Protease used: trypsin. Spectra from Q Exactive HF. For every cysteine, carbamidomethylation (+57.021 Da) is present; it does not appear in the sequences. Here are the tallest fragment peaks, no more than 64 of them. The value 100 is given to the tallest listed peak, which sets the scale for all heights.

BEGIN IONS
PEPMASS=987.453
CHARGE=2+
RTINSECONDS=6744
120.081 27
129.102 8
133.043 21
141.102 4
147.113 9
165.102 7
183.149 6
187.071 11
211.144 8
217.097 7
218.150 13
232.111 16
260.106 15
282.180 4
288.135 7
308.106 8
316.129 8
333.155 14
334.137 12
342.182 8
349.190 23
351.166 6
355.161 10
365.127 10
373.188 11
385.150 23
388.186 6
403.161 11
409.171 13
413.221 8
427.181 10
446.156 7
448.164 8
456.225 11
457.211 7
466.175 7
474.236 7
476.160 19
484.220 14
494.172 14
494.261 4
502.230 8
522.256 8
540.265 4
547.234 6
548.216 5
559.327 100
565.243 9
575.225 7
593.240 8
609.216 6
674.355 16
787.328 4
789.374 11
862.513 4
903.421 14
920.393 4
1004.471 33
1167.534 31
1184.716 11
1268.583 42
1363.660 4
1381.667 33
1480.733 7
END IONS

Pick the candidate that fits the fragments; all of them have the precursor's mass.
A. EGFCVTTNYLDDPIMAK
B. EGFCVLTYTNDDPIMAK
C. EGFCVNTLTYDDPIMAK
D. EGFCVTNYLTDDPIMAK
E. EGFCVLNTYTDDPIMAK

Selected: B, EGFCVLTYTNDDPIMAK. b and y ions matched in the spectrum: 12 for A, 16 for B, 12 for C, 12 for D and 13 for E.

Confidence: very strong, 99%
Marked peaks: y1 at 147.113, y2 at 218.150, y3 at 349.190, y5 at 559.327, y6 at 674.355, y7 at 789.374, y8 at 903.421, y9 at 1004.471, y10 at 1167.534, y11 at 1268.583, y12 at 1381.667, y13 at 1480.733, b2 at 187.071, b3 at 334.137, b4 at 494.172, b5 at 593.240, y1-H2O at 129.102, y12-H2O at 1363.660, b3-H2O at 316.129, b4-H2O at 476.160, b5-H2O at 575.225, a4 at 466.175, a5 at 565.243, internal PI-CO at 183.149, internal PI at 211.144, internal CV-CO at 232.111, internal CV at 260.106, internal FC at 308.106, internal PIM at 342.182, internal GFC at 365.127, internal CVL at 373.188, internal PIMA at 413.221, internal DPIM at 457.211, internal CVLT at 474.236, immonium F at 120.081, immonium C(cam) at 133.043